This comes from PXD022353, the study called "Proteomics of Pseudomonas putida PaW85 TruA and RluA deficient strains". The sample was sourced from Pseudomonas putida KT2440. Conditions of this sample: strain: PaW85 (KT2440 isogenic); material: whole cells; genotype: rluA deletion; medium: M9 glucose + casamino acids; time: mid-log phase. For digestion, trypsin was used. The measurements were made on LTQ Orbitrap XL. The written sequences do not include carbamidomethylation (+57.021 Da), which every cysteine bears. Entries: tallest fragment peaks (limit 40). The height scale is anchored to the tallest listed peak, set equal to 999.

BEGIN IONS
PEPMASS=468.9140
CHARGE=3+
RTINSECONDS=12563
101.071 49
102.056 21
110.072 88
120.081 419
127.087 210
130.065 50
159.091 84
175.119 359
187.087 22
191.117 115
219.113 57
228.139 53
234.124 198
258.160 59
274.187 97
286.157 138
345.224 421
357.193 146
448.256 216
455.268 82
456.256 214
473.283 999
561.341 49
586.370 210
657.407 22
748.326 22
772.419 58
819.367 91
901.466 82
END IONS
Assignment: VWAFEDALQAVR
Conf.: 0.99
Modifications: none; Theoretical neutral mass: 1403.7197 Da; Mass error: +0.3 ppm; Backbone bonds with an ion: 10 of 11; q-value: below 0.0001; Protein's organism: Pseudomonas putida; Residues whose order the peaks leave open: V1-W2
Matched peaks:
473.28	y(4)
345.22	y(3)
120.08	immonium F
175.12	y(1)
456.26	y(4)-NH3
586.37	y(5)
357.19	b(3)
286.16	b(2)
191.12	internal AF-CO
274.19	y(2)
819.37	b(7)
159.09	immonium W
901.47	y(8)
258.16	a(2)
772.42	y(7)
219.11	internal AF
101.07	immonium Q
657.41	y(6)
748.33	b(6)
102.06	immonium E